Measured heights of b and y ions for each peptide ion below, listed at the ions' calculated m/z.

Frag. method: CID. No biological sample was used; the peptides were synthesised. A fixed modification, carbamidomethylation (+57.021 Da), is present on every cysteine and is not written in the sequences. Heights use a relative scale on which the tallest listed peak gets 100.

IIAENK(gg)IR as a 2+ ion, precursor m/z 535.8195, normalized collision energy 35
175.119	11	y1
227.175	24	b2
288.203	10	y2
298.213	7	b3
322.696	2	y4^2
387.217	2	y5^2
392.222	2	b6^2
422.735	41	y6^2
427.255	7	b4
479.277	59	y7^2
530.341	7	y3
644.384	17	y4
773.426	17	y5
783.436	8	b6
844.464	100	y6
896.520	8	b7
957.548	4	y7

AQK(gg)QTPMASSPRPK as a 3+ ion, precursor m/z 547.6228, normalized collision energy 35
200.103	9	b2
200.637	4	y3^2
244.166	2	y2
249.163	2	y4^2
292.679	3	y5^2
336.195	6	y6^2
371.714	15	y7^2
384.704	3	b6^2
400.267	2	y3
437.234	3	y8^2
442.241	21	b3
450.224	6	b7^2
485.761	42	y9^2
497.319	53	y4
529.258	20	b9^2
536.284	100	y10^2
570.299	4	b4
572.774	4	b10^2
584.352	20	y5
600.314	30	y11^2
671.383	57	y6
699.351	5	b12^2
721.383	76	y12^2
742.421	33	y7
747.878	1	b13^2
768.400	1	b6
873.461	5	y8
899.440	3	b7
970.514	8	y9
1071.562	1	y10

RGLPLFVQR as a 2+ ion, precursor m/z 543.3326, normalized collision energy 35
175.119	40	y1
214.130	4	b2
269.179	16	b5^2
303.178	8	y2
327.214	16	b3
380.229	12	y6^2
402.246	8	y3
537.351	36	b5
549.314	12	y4
662.398	4	y5
684.419	100	b6
759.451	76	y6
783.488	76	b7
872.535	20	y7
911.546	84	b8
929.557	72	y8

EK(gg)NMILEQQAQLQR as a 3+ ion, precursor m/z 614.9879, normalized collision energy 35
175.119	6	y1
186.598	1	b2^2
243.619	17	b3^2
272.664	5	y4^2
303.178	47	y2
308.182	4	y5^2
309.139	1	b4^2
365.681	3	b5^2
372.188	18	b2
416.262	88	y3
422.223	11	b6^2
436.241	82	y7^2
486.231	26	b3
500.762	22	y8^2
544.320	100	y4
550.774	36	b8^2
557.304	67	y9^2
650.322	47	b10^2
679.366	8	y11^2
714.351	78	b11^2
730.355	41	b5
736.388	8	y12^2
743.416	55	y6
770.893	63	b12^2
834.922	41	b13^2
843.439	44	b6
857.457	9	y13^2
871.474	23	y7
972.482	21	b7
1000.517	9	y8
1100.541	9	b8
1113.601	5	y9
1228.599	1	b9

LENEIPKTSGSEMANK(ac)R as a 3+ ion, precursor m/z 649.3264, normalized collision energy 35
230.137	1	y3^2
243.134	16	b2
265.656	1	y4^2
331.176	5	y5^2
345.224	4	y2
357.177	6	b3
395.697	2	y6^2
412.729	2	b7^2
439.213	3	y7^2
459.267	16	y3
463.253	2	b8^2
467.724	5	y8^2
486.219	9	b4
506.769	1	b9^2
511.240	2	y9^2
530.305	29	y4
561.764	2	y10^2
578.796	3	b11^2
599.304	34	b5
625.812	5	y11^2
643.317	7	b12^2
661.345	21	y5
674.338	100	y12^2
696.356	3	b6
708.837	15	b13^2
730.880	22	y13^2
744.356	14	b14^2
790.388	3	y6
795.401	10	y14^2
801.377	6	b15^2
824.451	2	b7
852.423	77	y15^2
877.420	2	y7
886.430	3	b16^2
925.499	2	b8
934.441	1	y8
1012.531	1	b9
1021.473	2	y9
1069.552	2	b10
1156.584	2	b11
1285.627	3	b12

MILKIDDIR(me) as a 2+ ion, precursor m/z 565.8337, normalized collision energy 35
189.135	5	y1
245.132	6	b2
302.219	93	y2
358.216	4	b3
387.229	4	y6^2
417.246	3	y3
443.771	20	y7^2
486.311	3	b4
500.313	2	y8^2
532.273	8	y4
599.395	6	b5
645.357	17	y5
714.422	4	b6
773.452	8	y6
829.449	100	b7
886.536	9	y7
942.533	3	b8

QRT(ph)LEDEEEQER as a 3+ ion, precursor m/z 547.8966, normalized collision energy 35
175.119	11	y1
216.614	6	y3^2
281.135	8	y4^2
285.167	11	b2
304.162	33	y2
345.656	34	y5^2
354.657	16	b5^2
410.178	11	y6^2
412.171	28	b6^2
432.220	63	y3
466.181	6	b3
467.691	72	y7^2
476.692	28	b7^2
532.212	55	y8^2
541.214	7	b8^2
561.263	100	y4
579.265	4	b4
588.754	8	y9^2
605.735	18	b9^2
669.764	10	b10^2
690.305	81	y5
708.308	10	b5
734.285	9	b11^2
757.312	3	y11^2
819.348	21	y6
823.335	3	b6
934.375	23	y7
952.377	3	b7
1063.417	1	y8

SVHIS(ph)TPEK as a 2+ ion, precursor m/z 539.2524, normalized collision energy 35
187.108	1	b2
276.155	3	y2
302.628	1	b5^2
324.167	19	b3
373.208	8	y3
401.678	2	b7^2
437.251	10	b4
446.202	100	y7^2
466.200	3	b8^2
474.256	14	y4
495.736	8	y8^2
604.249	3	b5
641.254	11	y5
705.297	5	b6
754.338	8	y6
891.397	6	y7
931.392	7	b8

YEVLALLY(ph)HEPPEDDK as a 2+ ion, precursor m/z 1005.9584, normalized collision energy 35
293.113	4	b2
377.167	6	y3
392.182	8	b3
483.712	1	y8^2
505.266	5	b4
506.209	1	y4
576.303	7	b5
591.783	3	b9^2
603.262	7	y5
656.305	3	b10^2
661.769	7	y10^2
689.387	15	b6
700.315	84	y6
704.831	3	b11^2
718.311	6	y11^2
753.357	6	b12^2
753.829	9	y12^2
802.471	9	b7
810.371	23	y13^2
817.879	6	b13^2
829.357	11	y7
859.905	31	y14^2
875.392	24	b14^2
924.427	17	y15^2
932.906	20	b15^2
966.416	36	y8
1045.501	9	b8
1182.559	21	b9
1209.446	41	y9
1311.602	100	b10
1322.530	36	y10
1408.655	15	b11
1435.614	28	y11
1505.708	2	b12
1506.651	16	y12
1619.735	3	y13
1634.750	11	b13
1718.804	2	y14
1749.777	25	b14
1864.804	5	b15

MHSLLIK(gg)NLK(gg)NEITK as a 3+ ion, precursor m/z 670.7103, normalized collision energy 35
248.160	5	y2
269.107	22	b2
356.139	5	b3
361.245	3	y3
423.738	2	y6^2
469.223	4	b4
480.280	5	y7^2
490.287	3	y4
526.289	1	b8^2
537.301	5	y8^2
582.307	9	b5
582.832	8	b9^2
604.330	15	y5
658.370	41	y9^2
695.391	12	b6
703.900	4	b10^2
714.912	7	y10^2
760.922	3	b11^2
771.454	15	y11^2
825.443	3	b12^2
827.996	30	y12^2
846.468	15	y6
871.512	100	y13^2
881.985	7	b13^2
932.509	8	b14^2
937.529	2	b7
940.042	17	y14^2
959.552	5	y7
1051.572	2	b8
1073.595	7	y8

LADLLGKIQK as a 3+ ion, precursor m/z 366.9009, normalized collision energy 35
185.128	8	b2
287.190	1	y5^2
300.155	2	b3
343.732	4	y6^2
400.274	6	y7^2
413.239	2	b4
457.787	60	y8^2
493.306	100	y9^2
573.372	4	y5
686.456	2	y6

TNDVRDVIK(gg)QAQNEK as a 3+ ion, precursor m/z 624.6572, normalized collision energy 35
216.098	7	b2
276.155	3	y2
331.125	10	b3
351.164	2	b6^2
359.180	1	y6^2
390.198	18	y3
400.698	4	b7^2
430.193	2	b4
457.241	4	b8^2
480.249	67	y7^2
518.257	32	y4
536.791	24	y8^2
578.309	39	b9^2
586.294	100	b5
589.294	79	y5
642.339	10	b10^2
643.839	2	y10^2
677.857	35	b11^2
701.321	21	b6
717.353	63	y6
721.889	19	y11^2
741.887	19	b12^2
771.423	27	y12^2
798.908	10	b13^2
800.390	37	b7
828.937	43	y13^2
863.429	21	b14^2
885.958	8	y14^2
913.474	93	b8
959.490	25	y7
1072.575	3	y8
1155.612	3	b9